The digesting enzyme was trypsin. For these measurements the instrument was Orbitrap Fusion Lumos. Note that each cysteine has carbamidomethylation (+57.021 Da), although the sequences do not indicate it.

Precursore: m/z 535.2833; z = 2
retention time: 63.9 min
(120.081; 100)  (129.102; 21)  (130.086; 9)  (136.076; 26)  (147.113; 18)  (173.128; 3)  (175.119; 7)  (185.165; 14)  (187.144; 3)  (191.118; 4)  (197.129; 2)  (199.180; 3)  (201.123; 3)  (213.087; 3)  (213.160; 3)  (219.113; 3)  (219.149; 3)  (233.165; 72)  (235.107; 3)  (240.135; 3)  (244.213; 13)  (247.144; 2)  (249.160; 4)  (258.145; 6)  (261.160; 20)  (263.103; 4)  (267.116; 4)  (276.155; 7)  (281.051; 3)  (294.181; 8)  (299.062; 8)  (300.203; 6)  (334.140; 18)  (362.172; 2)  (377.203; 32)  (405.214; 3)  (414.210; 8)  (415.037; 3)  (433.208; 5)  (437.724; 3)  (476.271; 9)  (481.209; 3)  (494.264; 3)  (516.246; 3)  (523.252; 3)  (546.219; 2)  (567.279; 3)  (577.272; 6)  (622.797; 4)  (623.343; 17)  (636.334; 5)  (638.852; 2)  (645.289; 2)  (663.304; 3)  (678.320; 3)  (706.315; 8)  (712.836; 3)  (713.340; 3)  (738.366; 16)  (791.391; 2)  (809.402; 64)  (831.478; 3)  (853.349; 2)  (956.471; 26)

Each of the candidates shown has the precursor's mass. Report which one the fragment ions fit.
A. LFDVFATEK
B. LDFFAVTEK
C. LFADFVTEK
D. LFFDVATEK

Select C (LFADFVTEK). Ion matches (b and y): 6 for A, 6 for B, 9 for C and 7 for D.

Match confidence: near certain, 99%
Matched peaks: {"Imm-F": 120.081, "y_1-H2O+": 129.102, "y_1-NH3+": 130.086, "y_1+": 147.113, "int VT-CO": 173.128, "int FA-CO": 191.118, "int VT": 201.123, "int FA": 219.113, "int FV-CO": 219.149, "a_2+": 233.165, "int DF-CO": 235.107, "int FV": 247.144, "y_2-H2O+": 258.145, "b_2+": 261.160, "int DF": 263.103, "y_2+": 276.155, "int FAD": 334.140, "int DFV": 362.172, "y_3+": 377.203, "int ADFV": 433.208, "y_4+": 476.271, "int FADF": 481.209, "y_5+": 623.343, "y_6+": 738.366, "y_7-H2O+": 791.391, "y_7+": 809.402, "y_8+": 956.471}